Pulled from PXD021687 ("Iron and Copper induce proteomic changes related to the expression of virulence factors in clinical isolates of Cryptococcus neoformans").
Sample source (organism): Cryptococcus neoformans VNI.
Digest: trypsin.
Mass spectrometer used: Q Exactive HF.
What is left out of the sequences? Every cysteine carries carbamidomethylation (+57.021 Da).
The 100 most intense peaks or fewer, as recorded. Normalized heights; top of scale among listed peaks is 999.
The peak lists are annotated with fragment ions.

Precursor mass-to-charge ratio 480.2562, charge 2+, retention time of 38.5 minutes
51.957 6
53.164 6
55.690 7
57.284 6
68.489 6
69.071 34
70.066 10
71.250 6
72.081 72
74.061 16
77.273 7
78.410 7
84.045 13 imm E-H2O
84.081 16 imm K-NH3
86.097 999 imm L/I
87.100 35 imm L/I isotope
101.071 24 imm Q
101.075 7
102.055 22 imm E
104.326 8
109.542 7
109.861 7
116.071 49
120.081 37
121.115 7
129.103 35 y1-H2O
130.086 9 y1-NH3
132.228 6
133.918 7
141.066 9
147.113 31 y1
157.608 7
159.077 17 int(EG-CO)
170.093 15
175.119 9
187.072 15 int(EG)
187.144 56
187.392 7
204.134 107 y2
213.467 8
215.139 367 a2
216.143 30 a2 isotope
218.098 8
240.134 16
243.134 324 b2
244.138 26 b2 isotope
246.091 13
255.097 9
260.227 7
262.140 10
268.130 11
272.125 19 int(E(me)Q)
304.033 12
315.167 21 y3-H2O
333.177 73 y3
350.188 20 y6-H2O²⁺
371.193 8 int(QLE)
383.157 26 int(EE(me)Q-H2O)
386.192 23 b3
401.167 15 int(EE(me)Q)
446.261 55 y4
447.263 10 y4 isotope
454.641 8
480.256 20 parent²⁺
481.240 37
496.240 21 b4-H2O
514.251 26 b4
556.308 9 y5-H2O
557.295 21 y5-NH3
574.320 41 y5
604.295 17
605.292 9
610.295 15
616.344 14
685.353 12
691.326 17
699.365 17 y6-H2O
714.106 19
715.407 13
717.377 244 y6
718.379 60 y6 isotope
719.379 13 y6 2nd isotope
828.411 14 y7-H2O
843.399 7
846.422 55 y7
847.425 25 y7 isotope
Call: IEE(me)QLEGK
Match confidence: 90%
Monoisotopic mass: 958.4971 Da; Mass error: +0.8 ppm; Matched intensity: 81%; Bond coverage: 7 of 7; Taxon: Cryptococcus neoformans; Measured neutral mass: 958.498 Da; Order not fixed by the main ion series: none